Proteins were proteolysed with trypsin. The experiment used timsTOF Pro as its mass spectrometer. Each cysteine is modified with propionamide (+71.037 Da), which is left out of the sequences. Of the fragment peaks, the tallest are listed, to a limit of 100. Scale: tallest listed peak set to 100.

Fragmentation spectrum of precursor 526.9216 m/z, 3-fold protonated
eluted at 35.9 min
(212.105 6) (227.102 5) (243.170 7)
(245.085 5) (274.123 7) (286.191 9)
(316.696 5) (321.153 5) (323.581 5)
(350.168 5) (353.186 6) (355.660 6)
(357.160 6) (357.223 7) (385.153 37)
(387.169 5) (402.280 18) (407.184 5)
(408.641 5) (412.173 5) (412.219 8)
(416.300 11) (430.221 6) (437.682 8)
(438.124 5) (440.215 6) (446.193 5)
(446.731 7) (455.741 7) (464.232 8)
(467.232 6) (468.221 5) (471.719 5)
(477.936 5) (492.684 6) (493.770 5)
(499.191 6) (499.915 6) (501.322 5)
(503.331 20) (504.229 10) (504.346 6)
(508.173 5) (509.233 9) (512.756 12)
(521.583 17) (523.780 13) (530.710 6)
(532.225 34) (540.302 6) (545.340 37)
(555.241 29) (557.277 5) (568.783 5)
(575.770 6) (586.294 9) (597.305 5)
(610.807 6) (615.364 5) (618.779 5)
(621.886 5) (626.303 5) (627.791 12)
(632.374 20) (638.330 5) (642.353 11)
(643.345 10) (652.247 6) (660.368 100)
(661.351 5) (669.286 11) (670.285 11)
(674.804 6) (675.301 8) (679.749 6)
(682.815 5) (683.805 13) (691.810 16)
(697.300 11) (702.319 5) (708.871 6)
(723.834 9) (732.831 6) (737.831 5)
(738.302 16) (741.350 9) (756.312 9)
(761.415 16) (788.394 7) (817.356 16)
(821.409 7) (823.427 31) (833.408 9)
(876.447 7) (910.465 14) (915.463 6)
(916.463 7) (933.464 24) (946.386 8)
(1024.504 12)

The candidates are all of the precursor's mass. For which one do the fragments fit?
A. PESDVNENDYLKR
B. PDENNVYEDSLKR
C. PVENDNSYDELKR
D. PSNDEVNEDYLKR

C.

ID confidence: 99%
Fragment ions: 416.300 y(3); 545.340 y(4); 660.368 y(5); 823.427 y(6); 412.219 y(6)^2; 910.465 y(7); 455.741 y(7)^2; 1024.504 y(8); 512.756 y(8)^2; 691.810 y(11)^2; 741.350 y(12)^2; 440.215 b(4); 555.241 b(5); 669.286 b(6); 756.312 b(7); 286.191 y(2)-NH3; 642.353 y(5)-H2O; 643.345 y(5)-NH3; 446.731 y(7)-H2O^2; 618.779 y(10)-NH3^2; 682.815 y(11)-H2O^2; 732.831 y(12)-NH3^2; 652.247 b(6)-NH3; 738.302 b(7)-H2O